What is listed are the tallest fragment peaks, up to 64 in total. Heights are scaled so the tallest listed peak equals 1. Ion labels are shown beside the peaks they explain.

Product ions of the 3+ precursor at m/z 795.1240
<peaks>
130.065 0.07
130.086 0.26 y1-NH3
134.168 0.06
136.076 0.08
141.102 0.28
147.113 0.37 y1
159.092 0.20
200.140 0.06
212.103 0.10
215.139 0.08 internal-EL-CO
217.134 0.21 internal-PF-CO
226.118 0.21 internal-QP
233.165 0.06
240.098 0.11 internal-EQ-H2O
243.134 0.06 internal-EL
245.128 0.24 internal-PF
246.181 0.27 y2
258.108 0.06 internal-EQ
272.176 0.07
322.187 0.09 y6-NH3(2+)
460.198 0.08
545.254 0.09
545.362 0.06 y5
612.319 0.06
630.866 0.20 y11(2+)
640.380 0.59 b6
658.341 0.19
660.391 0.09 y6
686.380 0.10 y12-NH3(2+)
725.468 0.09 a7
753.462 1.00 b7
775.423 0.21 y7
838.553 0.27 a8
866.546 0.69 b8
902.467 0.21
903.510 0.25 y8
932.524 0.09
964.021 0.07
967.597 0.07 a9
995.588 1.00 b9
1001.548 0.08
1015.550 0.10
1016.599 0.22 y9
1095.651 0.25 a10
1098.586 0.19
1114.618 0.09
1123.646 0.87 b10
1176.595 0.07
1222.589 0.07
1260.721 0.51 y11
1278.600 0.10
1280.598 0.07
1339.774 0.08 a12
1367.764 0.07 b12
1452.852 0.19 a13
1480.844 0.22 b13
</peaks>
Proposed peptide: RLGELALLEQPFIKDDSVLVK
P(correct): 99%
Modified residues: none
Elemental formula: C109H183N27O32
Error: -0.9 ppm
Share of listed intensity explained: 78%
Backbone bonds with an ion: 12 of 20
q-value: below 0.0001
Order not shown by the fragments: R1-A6, P11-F12, S17-L19

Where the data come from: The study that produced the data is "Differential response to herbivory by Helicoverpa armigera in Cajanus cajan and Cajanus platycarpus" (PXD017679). The sample was taken from Cajanus cajan. Sample details: material: leaf. For digestion, trypsin was used. Note that the instrument was Q Exactive HF.